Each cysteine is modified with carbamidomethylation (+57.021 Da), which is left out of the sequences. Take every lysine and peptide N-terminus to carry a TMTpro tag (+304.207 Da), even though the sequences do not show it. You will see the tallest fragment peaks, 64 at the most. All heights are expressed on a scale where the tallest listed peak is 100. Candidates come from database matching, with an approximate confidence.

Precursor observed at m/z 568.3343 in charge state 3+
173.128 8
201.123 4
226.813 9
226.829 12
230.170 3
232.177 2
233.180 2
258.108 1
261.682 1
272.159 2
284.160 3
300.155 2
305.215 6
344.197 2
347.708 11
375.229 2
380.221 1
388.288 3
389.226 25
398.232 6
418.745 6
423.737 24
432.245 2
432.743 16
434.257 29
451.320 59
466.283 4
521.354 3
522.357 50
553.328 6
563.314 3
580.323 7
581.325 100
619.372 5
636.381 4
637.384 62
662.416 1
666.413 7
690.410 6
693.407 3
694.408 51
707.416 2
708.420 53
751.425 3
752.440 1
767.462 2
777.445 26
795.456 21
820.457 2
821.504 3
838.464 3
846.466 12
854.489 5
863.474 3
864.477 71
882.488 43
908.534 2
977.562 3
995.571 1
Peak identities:
| m/z | ion |
|---|---|
| 451.320 | y1 +K |
| 522.357 | y2 +A |
| 261.682 | y2^2 |
| 637.384 | y3 +D |
| 708.420 | y4 +A |
| 821.504 | y5 +I |
| 908.534 | y6 +S |
| 434.257 | b1 +E |
| 581.325 | b2 +F |
| 694.408 | b3 +L |
| 795.456 | b4 +T |
| 882.488 | b5 +S |
| 995.571 | b6 +I |
| 619.372 | y3-18 |
| 690.410 | y4-18 |
| 563.314 | b2-18 |
| 777.445 | b4-18 |
| 864.477 | b5-18 |
| 977.562 | b6-18 |
| 553.328 | a2 |
| 666.413 | a3 |
| 767.462 | a4 |
| 854.489 | a5 |
| 173.128 | int(SI-28) |
| 201.123 | int(SI) |
| 258.108 | int(ADA) |
| 272.159 | int(SIA) |
| 300.155 | int(IAD) |
| 305.215 | intact tag |
Best match: EFLTSIADAK (prob. 99%)
Modified residues: only the fixed ones; Calculated mass: 1701.9798 Da; Mass error: +0.7 ppm; Explained intensity: 78%; Bond coverage: 9 of 9; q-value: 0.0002; Source protein: DUF4340 domain-containing protein (Bd1026, Q6MP40); Position in protein: 223-232

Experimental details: This sample is of Bdellovibrio bacteriovorus HD100 origin. Recorded for this sample: strain: HD100 and K-12 MG1655; material: cell pellet; genotype: wild type; medium: Ca/HEPES buffer. Protein digestion was performed with trypsin. The spectra were recorded on Orbitrap Fusion Lumos.